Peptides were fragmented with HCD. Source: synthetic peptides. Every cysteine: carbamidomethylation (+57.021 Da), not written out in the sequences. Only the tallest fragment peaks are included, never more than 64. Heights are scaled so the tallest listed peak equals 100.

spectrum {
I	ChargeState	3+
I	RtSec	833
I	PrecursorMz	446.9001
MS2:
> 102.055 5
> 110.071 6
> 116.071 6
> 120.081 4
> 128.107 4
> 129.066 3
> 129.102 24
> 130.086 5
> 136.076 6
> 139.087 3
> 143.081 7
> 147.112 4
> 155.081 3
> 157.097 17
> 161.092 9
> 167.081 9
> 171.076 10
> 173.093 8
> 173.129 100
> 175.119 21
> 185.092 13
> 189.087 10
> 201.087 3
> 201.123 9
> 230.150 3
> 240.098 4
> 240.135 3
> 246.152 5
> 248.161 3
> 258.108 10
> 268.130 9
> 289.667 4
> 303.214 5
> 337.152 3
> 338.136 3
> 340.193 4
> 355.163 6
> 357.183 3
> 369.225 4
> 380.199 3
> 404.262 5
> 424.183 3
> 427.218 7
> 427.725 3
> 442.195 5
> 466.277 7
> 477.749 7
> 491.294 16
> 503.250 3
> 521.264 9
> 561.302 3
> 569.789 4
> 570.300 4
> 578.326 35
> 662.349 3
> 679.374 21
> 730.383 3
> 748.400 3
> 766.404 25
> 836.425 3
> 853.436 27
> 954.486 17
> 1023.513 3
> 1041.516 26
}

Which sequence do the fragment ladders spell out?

The precursor ion at m/z 446.9001 carries charge 3+, so its neutral mass is 1337.678 Da.

y series, C-terminal residue first, counted from water plus a proton (19.018):
y1 175.119: +156.101 = R
y2 303.214: +128.095 = K
y3 404.262: +101.048 = T
y4 491.294: +87.032 = S
y5 578.326: +87.032 = S
y6 679.374: +101.048 = T
y7 766.404: +87.030 = S
y8 853.436: +87.032 = S
y9 954.486: +101.050 = T
y10 1041.516: +87.030 = S
What is left from the last y ion to MH+: 297.17 = an unassigned stretch

Together the steps give <297.17>STSSTSSTKR, with each open stretch written as its mass.

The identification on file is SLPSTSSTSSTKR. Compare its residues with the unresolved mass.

SLP weighs 297.169, for the gap of 297.17.
Its calculated mass is 1337.679 Da, and the precursor gives 1337.678.

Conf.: 0.99
Ions assigned: [(173.129, "a2"), (578.326, "y5"), (853.436, "y8"), (1041.516, "y10"), (766.404, "y7"), (679.374, "y6"), (175.119, "y1"), (157.097, "internal PS-CO"), (954.486, "y9"), (491.294, "y4"), (185.092, "internal PS"), (171.076, "internal ST-H2O"), (189.087, "internal ST"), (201.123, "b2"), (161.092, "internal ST-CO"), (521.264, "y10(2+)"), (167.081, "internal PS-H2O"), (427.218, "y8(2+)"), (477.749, "y9(2+)"), (246.152, "y4(2+)"), (303.214, "y2"), (404.262, "y3"), (569.789, "y11(2+)"), (289.667, "y5(2+)"), (340.193, "y6(2+)"), (230.150, "internal TK"), (561.302, "y5-NH3"), (748.400, "y7-H2O"), (662.349, "y6-NH3"), (1023.513, "y10-H2O")]